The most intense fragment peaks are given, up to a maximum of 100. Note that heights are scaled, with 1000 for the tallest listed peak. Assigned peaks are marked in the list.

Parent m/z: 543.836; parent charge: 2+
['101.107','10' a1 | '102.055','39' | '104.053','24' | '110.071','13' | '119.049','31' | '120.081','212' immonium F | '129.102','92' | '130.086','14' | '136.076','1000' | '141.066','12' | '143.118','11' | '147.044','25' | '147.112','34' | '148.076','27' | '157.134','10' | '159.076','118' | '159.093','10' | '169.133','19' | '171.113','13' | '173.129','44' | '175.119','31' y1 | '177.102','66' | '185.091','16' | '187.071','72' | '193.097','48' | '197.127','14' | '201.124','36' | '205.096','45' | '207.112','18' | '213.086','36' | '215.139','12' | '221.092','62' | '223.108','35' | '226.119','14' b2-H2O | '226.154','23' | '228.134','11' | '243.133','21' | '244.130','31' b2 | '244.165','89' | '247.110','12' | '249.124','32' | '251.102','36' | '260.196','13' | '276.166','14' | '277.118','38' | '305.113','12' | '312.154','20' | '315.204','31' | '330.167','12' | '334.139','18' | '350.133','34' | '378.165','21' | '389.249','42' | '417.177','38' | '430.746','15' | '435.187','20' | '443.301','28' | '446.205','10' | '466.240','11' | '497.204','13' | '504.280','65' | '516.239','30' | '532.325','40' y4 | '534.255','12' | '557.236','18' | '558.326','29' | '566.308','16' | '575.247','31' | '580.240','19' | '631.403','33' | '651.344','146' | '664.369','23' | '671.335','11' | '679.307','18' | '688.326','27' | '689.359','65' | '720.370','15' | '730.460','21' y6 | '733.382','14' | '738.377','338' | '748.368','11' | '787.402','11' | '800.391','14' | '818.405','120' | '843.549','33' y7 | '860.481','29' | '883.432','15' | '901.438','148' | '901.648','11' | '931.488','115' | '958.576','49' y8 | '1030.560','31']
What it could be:
- KDLVVPFLR, probability 0.90
Share of listed intensity explained: 10%
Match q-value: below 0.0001
Residues whose order the peaks leave open: P6-L8
Likely interfering peptide: YGFETVIEMDKAPK (3+, m/z 543.27): y1 = 147.112 | b2 = 221.092 | y2 = 244.165 | y3 = 315.204 | y4 = 443.301 | b4 = 497.204 | y5 = 558.326 | y7 = 818.405 | y8 = 931.488 | y9 = 1030.560

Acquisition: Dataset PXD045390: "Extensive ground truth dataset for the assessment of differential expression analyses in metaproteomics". For digestion, trypsin was used. Peptides were fragmented with HCD and the spectra were recorded on Orbitrap Exploris 480.